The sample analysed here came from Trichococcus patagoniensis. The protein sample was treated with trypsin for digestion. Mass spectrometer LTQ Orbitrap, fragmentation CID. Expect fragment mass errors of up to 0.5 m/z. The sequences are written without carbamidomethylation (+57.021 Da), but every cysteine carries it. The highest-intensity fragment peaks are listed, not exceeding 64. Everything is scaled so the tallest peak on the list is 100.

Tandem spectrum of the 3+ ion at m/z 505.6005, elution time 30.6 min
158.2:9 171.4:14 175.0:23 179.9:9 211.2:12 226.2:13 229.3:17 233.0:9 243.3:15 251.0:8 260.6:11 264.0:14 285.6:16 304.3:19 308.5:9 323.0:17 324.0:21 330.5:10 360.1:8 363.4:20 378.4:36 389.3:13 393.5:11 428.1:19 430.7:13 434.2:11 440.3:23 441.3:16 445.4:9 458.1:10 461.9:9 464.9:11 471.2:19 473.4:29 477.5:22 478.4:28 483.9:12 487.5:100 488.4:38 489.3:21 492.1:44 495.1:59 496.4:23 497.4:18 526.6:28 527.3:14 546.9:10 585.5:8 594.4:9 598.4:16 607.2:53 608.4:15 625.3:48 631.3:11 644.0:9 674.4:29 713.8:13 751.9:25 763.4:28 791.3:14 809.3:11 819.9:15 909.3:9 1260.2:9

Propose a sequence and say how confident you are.
VAAWVPQGVDAVM(ox)R
Est. probability: 99%

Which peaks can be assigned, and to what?
| m/z | ion |
|---|---|
| 495.1 | y9 2+ |
| 607.2 | y5 |
| 492.1 | y4 |
| 763.4 | y7 |
| 175.0 | y1 |
| 428.1 | b4 |
| 791.3 | b8-H2O |
| 211.2 | y3 2+ |
| 809.3 | b8 |

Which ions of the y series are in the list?
y1, y3, y4, y5, y7 and y9.